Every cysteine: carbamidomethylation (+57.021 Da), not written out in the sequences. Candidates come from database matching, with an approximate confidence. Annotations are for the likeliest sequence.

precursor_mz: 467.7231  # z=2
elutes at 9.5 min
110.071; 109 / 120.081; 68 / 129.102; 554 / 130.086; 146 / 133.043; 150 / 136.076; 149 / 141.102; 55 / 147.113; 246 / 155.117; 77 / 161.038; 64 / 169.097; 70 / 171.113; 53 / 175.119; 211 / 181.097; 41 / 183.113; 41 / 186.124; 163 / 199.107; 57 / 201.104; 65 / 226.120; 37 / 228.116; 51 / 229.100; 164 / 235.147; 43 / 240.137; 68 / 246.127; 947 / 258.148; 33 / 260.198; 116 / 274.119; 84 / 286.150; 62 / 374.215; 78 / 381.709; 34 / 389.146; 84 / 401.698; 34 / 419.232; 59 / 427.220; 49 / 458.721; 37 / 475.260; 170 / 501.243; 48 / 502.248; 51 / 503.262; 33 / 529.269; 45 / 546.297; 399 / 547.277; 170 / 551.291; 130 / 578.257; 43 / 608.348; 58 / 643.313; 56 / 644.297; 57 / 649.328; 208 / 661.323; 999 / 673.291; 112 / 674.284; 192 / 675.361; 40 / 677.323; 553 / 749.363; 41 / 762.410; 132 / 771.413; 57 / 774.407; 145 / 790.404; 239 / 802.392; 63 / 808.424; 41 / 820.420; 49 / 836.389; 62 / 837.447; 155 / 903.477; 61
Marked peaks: {"y1 +R": 175.119, "y3 +AQ": 374.215, "y4 +T": 475.260, "y5 +A": 546.297, "y6 +D": 661.323, "y7 +L": 774.407, "b2 +CL": 274.119, "b3 +D": 389.146, "y2-17": 286.150, "y5-17": 529.269, "y6-18": 643.313, "y6-17": 644.297, "a1": 133.043, "a2": 246.127, "precursor-18^2": 458.721}
Shortlist: {"CLDATAQR": "confident"}
Precursor mass error: -2.3 ppm | Share of listed intensity explained: 40% | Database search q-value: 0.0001 | Taxon: Bos taurus | Observed mass: 933.432 Da | Residues whose order the peaks leave open: A6-Q7

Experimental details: The sample comes from Bos taurus. Recorded for this sample: strain: Holstein; material: rumen epithelium. Digestion was done with trypsin. Tandem mass spectra were obtained on Q Exactive HF by means of HCD fragmentation.